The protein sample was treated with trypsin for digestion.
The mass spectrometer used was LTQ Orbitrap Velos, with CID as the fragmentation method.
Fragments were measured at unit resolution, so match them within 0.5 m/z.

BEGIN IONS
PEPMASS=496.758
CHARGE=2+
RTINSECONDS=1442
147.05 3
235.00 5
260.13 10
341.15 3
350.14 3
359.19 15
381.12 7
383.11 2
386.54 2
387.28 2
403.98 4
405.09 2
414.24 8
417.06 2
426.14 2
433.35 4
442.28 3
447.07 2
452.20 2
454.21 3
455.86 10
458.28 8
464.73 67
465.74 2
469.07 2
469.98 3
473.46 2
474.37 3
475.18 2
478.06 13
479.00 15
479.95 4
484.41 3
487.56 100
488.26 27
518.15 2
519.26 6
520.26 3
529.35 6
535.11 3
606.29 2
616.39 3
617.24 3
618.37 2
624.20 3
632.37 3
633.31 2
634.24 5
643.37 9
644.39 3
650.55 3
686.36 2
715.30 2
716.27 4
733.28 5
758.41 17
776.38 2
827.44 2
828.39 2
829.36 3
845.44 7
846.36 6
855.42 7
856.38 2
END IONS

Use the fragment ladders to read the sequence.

Precursor at m/z 496.758 and 2+, hence neutral mass 991.501 Da.

y ions in order from the C-terminus, measured from water plus a proton (19.018):
y1 147.05: +128.03 = K/Q
y2 260.13: +113.08 = L/I
y3 359.19: +99.06 = V
y4 458.28: +99.09 = V
y5 529.35: +71.07 = A
y6 643.37: +114.02 = N
y7 758.41: +115.04 = D
y8 845.44: +87.03 = S
Delta mass, final y ion to intact peptide (MH+): 147.07 = a mass that would fit F, or M(+15.99)

b fragments, read from the N-terminus, starting with one proton (1.007):
b? 235.00: +233.99 = an unassigned stretch
b? 350.14: +115.14 = D
b? 535.11: +184.97 = a gap that could be A + N, or G + K/Q
b? 634.24: +99.13 = V
b? 733.28: +99.04 = V
Last b ion to whole peptide (MH+, less water): 241.22 = a gap that could be K/Q + L/I

So far the sequence reads (147.07 Da)SDNAVVL(K/Q), with masses in place of the unread parts. Leu and Ile weigh the same, so both are written L.

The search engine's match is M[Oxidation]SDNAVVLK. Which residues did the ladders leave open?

147.07: M[Oxidation], 147.035 by calculation
Whole peptide: calculated 991.501 Da, measured 991.501.

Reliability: confident, 99%
Explained peaks:
147.05,y1
235.00,b2
260.13,y2
350.14,b3
359.19,y3
414.24,y8-18(2+)
447.07,b4-17
458.28,y4
487.56,p-18(2+)
518.15,b5-17
529.35,y5
535.11,b5
617.24,b6-17
634.24,b6
643.37,y6
644.39,y6 iso1
715.30,b7-18
716.27,b7-17
733.28,b7
758.41,y7
827.44,y8-18
829.36,b8-17
845.44,y8